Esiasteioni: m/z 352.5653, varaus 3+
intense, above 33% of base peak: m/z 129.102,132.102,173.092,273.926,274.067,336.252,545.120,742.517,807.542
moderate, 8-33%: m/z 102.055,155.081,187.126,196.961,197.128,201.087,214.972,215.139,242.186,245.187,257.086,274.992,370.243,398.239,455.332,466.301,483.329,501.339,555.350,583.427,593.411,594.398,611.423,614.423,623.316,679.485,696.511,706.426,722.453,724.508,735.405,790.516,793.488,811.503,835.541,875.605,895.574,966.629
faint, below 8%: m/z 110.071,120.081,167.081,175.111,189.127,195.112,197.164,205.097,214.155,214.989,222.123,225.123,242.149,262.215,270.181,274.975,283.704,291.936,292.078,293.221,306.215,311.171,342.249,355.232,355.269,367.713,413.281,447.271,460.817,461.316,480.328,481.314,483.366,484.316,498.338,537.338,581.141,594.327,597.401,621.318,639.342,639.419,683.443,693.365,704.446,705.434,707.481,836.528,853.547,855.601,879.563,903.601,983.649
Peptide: AELKLKQLL
How sure: almost certain
Modifications: none | Source protein: Dynein axonemal heavy chain 6 (DNAH6, Q9C0G6) | Species: Homo sapiens | Observed mass: 1054.674 Da | Residues the ladder does not order: A1-E2
Labelled peaks: y1 at 132.102, y2 at 245.187, y4 at 501.339, y5 at 614.423, y6 at 742.517, y7 at 855.601, b2 at 201.087, b5 at 555.350, b6 at 683.443, b7 at 811.503, y3-H2O at 355.232, y4-H2O at 483.329, y4-NH3 at 484.316, y5-NH3 at 597.401, y8-H2O at 966.629, b5-H2O at 537.338, b7-H2O at 793.488, a2 at 173.092, int(LKL) at 355.269, int(LKQ) at 370.243, int(LKLK) at 483.366, int(KLKQ) at 498.338, imm(E) at 102.055

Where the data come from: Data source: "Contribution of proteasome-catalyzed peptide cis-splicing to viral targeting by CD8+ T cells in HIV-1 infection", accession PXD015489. Sample: Homo sapiens. Recorded for this sample: strain: C8166; material: T cell line cells; treatment: uninfected; extract: HLA class I-bound peptides (W6/32 immunoprecipitation). No enzymatic digestion preceded the measurement of these peptides. MS/MS acquired on Orbitrap Fusion Lumos.